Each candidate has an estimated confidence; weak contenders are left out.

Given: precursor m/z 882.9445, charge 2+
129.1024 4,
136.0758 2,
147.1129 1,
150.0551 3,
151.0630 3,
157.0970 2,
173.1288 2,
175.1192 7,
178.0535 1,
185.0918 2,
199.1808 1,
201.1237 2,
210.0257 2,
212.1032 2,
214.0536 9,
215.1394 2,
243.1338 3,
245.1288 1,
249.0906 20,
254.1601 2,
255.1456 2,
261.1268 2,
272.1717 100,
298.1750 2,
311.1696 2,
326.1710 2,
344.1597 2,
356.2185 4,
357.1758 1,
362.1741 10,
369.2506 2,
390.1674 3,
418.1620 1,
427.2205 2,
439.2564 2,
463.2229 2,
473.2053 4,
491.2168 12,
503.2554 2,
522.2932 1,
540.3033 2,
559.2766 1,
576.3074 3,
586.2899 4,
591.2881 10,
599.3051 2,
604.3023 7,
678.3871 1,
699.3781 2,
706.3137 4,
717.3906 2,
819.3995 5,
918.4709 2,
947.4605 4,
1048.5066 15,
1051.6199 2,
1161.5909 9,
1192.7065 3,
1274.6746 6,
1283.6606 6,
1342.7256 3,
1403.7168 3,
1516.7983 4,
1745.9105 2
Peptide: TM(ox)LELITQLDGFDPR - secure, 99%
Modified residues: oxidation on M2
Calculated mass: 1763.8764 Da
Explained intensity: 79%
Backbone bonds with an ion: 11 of 14
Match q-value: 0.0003
Source protein: 26S proteasome regulatory subunit 7 homolog (RPT1, P33299)
Taxon: Saccharomyces cerevisiae
Residues the ladder does not order: T1-M2, G11-D13
Peak identities:
  175.1192 y1
  185.0918 b2-64
  215.1394 internal-IT
  243.1338 internal-LE
  249.0906 b2
  254.1601 y2-18
  255.1456 y2-17
  261.1268 internal-M(ox)L
  272.1717 y2
  298.1750 b3-64
  344.1597 b3-18
  356.2185 internal-LEL
  357.1758 internal-QLD
  362.1741 b3
  390.1674 internal-M(ox)LE
  427.2205 b4-64
  463.2229 a4
  473.2053 b4-18
  491.2168 b4
  503.2554 internal-M(ox)LEL
  540.3033 b5-64
  576.3074 a5
  586.2899 b5-18
  591.2881 y5
  604.3023 b5
  699.3781 b6-18
  706.3137 y6
  717.3906 b6
  819.3995 y7
  947.4605 y8
  1048.5066 y9
  1161.5909 y10
  1274.6746 y11
  1403.7168 y12
  1516.7983 y13

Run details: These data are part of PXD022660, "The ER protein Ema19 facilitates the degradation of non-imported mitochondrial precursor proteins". Species listed for the study: Chlamydomonas reinhardtii and Saccharomyces cerevisiae. Conditions of this sample: material: cell lysate; medium: full medium with 2% glucose; extract: GFP-Trap co-immunoprecipitation, on-bead tryptic digest. Proteolytic enzyme: trypsin. Acquisition was done on Q Exactive HF. The peak lists were processed by MaxQuant, which moves fragments of known charge to their 1+ m/z.